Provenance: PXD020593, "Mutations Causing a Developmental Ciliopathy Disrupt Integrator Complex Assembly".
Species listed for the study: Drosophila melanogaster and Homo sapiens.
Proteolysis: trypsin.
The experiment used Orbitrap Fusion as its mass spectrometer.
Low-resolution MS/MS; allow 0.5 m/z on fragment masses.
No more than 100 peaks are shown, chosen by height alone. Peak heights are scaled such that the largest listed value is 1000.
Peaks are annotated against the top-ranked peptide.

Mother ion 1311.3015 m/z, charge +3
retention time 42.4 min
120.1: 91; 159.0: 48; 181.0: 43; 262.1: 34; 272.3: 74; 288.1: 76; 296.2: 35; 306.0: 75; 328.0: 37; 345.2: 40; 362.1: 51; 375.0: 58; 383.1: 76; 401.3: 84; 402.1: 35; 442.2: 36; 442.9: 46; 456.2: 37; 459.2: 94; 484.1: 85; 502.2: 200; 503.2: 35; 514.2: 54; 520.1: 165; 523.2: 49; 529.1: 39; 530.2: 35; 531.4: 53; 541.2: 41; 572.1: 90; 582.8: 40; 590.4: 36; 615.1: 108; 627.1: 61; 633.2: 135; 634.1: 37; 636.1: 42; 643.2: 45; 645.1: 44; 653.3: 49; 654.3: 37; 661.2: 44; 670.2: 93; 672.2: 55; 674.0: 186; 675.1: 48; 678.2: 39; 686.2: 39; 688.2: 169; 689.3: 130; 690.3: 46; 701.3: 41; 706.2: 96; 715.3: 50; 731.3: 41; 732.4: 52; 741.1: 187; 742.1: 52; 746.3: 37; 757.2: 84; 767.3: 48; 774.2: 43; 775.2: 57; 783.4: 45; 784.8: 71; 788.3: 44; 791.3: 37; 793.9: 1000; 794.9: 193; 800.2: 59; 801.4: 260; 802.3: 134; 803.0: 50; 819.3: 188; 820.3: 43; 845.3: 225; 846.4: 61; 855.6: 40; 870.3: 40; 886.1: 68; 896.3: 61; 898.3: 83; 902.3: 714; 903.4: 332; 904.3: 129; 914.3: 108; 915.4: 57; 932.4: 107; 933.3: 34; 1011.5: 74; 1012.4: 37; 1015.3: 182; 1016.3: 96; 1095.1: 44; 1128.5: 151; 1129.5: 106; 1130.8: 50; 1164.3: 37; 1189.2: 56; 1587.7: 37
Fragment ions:
- 120.1: imm F
- 262.1: y_2+
- 288.1: b_3-H2O+
- 306.0: b_3+
- 375.0: y_3+
- 502.2: b_5-H2O+
- 503.2: b_5-H2O+ isotope
- 520.1: b_5+
- 615.1: y_5-H2O+
- 633.2: y_5+
- 634.1: y_5+ isotope
- 688.2: b_6-H2O+
- 706.2: b_6+
- 793.9: y_14++
- 801.4: b_7-H2O+
- 802.3: b_7-H2O+ isotope
- 819.3: b_7+
- 820.3: b_7+ isotope
- 845.3: y_7+
- 846.4: y_7+ isotope
- 902.3: y_8+
- 903.4: y_8+ isotope
- 914.3: b_8-H2O+
- 915.4: b_8-H2O+ isotope
- 932.4: b_8+
- 933.3: b_8+ isotope
- 1011.5: b_9-H2O+
- 1012.4: b_9-H2O+ isotope
- 1015.3: y_9+
- 1016.3: y_9+ isotope
- 1128.5: y_10+
- 1129.5: y_10+ isotope
Suggested sequence: SAFLTWLIPTQDSPDPQEGFDPPTYLIGPDEELSR [0.90]
PTMs: none; Chemical formula: C179H263N41O59; Calculated monoisotopic mass: 3930.8840 Da; Error: -0.3 ppm; Bond coverage: 13 of 34; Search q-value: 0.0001; Precursor neutral mass: 3930.883 Da; Residues the ladder does not order: S1-F3, L4-T5, P9-D21, P22-Y25, P29-D30, S34-R35